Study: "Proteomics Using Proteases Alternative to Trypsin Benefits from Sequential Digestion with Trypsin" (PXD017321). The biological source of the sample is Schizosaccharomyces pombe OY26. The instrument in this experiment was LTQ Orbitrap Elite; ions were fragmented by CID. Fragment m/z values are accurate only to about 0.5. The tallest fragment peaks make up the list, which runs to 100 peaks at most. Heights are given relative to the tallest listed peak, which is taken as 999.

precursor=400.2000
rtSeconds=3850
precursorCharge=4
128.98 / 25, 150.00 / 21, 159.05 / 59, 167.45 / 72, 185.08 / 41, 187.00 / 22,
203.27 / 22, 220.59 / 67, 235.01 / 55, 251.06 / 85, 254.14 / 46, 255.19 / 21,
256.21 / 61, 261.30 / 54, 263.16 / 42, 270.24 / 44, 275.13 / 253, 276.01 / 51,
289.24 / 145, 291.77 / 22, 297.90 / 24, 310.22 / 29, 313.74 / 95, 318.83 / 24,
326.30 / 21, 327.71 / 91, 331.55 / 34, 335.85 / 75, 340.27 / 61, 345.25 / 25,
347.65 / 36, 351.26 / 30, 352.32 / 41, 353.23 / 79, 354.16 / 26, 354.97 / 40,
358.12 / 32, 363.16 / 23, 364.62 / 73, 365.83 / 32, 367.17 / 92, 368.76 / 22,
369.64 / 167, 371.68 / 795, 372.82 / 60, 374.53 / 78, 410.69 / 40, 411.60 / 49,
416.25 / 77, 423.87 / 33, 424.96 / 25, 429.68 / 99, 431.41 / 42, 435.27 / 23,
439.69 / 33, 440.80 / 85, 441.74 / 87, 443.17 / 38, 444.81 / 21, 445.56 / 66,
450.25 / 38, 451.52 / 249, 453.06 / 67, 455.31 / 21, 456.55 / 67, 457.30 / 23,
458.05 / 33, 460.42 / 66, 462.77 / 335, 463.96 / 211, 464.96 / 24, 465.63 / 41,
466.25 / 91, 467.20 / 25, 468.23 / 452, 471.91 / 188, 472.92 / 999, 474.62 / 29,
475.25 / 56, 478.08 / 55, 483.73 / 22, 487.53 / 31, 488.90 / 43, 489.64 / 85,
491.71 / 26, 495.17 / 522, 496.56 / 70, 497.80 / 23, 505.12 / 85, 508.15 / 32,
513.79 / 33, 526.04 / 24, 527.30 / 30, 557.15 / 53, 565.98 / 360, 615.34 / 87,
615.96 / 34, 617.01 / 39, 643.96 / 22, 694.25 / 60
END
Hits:
1. DPRVWIHEGEKTM | near certain
Chemical formula: C70H108N20O21S
Calculated monoisotopic mass: 1596.7719 Da
Mass error: -0.6 ppm
From protein: Fructose-bisphosphate aldolase (fba1, P36580)
Protein positions: 329-341
Protein's organism: Schizosaccharomyces pombe
Residues the ladder does not order: I6-H7, E8-K11
Peaks accounted for: 150.00 -> y1 +M, 251.06 -> y2 +T, 694.25 -> y6, 472.92 -> y8 2+ +IH, 565.98 -> y9 2+ +W, 615.34 -> y10 2+ +V, 462.77 -> y11 3+ +R, 495.17 -> y12 3+ +P, 468.23 -> b4, 327.71 -> b5 2+ +W, 159.05 -> immonium W